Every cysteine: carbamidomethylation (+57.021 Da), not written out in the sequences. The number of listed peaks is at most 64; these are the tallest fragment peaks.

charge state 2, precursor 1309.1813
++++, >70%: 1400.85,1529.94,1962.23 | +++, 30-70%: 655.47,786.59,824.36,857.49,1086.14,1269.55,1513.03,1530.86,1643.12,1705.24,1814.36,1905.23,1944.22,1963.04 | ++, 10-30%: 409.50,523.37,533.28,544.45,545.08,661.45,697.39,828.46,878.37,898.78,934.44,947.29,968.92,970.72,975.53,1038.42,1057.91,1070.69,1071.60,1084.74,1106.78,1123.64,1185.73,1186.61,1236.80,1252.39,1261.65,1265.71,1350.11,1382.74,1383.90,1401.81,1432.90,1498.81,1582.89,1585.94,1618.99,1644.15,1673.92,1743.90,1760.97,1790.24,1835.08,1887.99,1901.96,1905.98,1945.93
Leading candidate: DSLNLIGDFLETNTNLANQNAVLK - secure, 99%
Theoretical neutral mass: 2616.3395 Da
Error: +3.3 ppm
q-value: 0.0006
Protein match: ABC transporter ATP binding protein (mhp023, Q602C7)
Observed mass: 2616.348 Da
Interpreted peaks:
mz,ion
544.45,y5
655.47,y6-NH3
786.59,y7
828.46,b8
857.49,y8
970.72,y9
975.53,b9
1038.42,y19(2+)
1070.69,b10-H2O
1071.60,b10-NH3
1084.74,y10
1185.73,y11
1400.85,y13
1401.81,y13 iso1
1432.90,b13
1529.94,y14
1530.86,y14 iso1
1643.12,y15
1644.15,y15 iso1
1743.90,b16-NH3
1760.97,b16
1887.99,y17-NH3
1905.23,y17
1945.93,b18
1962.23,y18
1963.04,y18 iso1

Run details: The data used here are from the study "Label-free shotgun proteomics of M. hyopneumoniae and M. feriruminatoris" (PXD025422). Organisms in this study: Mesomycoplasma hyopneumoniae 232 and Mycoplasma feriruminatoris. The sample: strain: 232; material: cells; medium: Hayflick medium without glucose with 0.5% sodium pyruvate; time: 48 h growth. Digest: trypsin. Recorded with CID fragmentation (instrument: LTQ Orbitrap Velos). The fragment scans are low resolution (about ±0.5 m/z).